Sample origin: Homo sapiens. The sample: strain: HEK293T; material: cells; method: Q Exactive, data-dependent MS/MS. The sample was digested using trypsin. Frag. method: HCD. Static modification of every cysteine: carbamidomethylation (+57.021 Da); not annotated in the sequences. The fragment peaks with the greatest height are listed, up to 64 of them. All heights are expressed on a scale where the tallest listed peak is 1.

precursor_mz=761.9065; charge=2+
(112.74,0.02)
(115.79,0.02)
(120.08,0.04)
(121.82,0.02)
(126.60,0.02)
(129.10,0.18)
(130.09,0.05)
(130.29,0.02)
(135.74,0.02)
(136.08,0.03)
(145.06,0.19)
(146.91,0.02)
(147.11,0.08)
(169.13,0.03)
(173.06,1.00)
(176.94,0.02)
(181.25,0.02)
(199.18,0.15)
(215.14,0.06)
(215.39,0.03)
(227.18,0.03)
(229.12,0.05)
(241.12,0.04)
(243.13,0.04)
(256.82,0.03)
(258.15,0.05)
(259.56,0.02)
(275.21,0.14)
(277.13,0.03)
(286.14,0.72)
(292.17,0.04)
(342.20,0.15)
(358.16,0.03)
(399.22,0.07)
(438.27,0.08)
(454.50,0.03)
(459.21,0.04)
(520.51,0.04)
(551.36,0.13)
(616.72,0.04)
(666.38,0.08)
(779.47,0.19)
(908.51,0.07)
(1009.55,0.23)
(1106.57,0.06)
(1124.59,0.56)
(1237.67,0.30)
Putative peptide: [Carbamyl]-ELLDTELDLYKK (0.99)
PTMs: carbamylation on the N-terminus; Monoisotopic mass: 1521.7926 Da; Precursor mass error: +3.8 ppm; Explained intensity: 90%; Bonds covered: 11 of 11; Protein match: RNA-binding protein 26 (RBM26, Q5T8P6); Position in protein: 813-824; Taxon: Homo sapiens; Observed mass: 1521.798 Da; Residues the ladder does not order: none
Labelled peaks:
147.11: y1
275.21: y2
438.27: y3
551.36: y4
666.38: y5
779.47: y6
908.51: y7
1009.55: y8
1124.59: y9
1237.67: y10
173.06: b1
286.14: b2
399.22: b3
129.10: y1-18
130.09: y1-17
1106.57: y9-18
145.06: a1
258.15: a2
199.18: int LL-28
215.14: int EL-28
227.18: int LL
229.12: int LD
243.13: int EL
292.17: int YK
342.20: int LLD
358.16: int ELD
136.08: imm(Y)